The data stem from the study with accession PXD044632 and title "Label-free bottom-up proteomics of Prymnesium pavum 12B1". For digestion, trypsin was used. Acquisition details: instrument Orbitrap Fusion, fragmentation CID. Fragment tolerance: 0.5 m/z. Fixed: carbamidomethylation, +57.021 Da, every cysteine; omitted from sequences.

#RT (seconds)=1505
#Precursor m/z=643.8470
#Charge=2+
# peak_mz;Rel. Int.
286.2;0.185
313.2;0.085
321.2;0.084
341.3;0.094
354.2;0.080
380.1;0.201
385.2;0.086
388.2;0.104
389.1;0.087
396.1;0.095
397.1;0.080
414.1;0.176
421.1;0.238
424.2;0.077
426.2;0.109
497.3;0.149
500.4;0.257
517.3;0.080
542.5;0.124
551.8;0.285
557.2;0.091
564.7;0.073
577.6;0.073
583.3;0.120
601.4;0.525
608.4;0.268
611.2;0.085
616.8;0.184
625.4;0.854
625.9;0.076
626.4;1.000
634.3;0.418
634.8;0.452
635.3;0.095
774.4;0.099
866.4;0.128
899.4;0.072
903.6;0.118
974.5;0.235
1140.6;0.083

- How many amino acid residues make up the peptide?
  11 residues.

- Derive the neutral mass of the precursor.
  Mass (neutral) 1285.679 Da, computed as (m/z − 1.00728) × 2.

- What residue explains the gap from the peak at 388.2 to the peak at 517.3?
  The gap is 129.1, which matches glutamate (E), residue mass 129.0.

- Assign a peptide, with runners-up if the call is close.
  ALQAEKEELQK
Conf.: 99%

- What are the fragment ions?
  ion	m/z
b3	313.2
b6++	321.2
y3	388.2
y4	517.3
y9++	551.8
y10++	608.4
parent-H2O++	634.8
y6	774.4
b8	899.4
y7	903.6
y8	974.5
b10	1140.6

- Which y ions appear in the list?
  y3, y4, y6, y7, y8, y9 and y10.

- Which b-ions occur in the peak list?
  b3, b6, b8 and b10.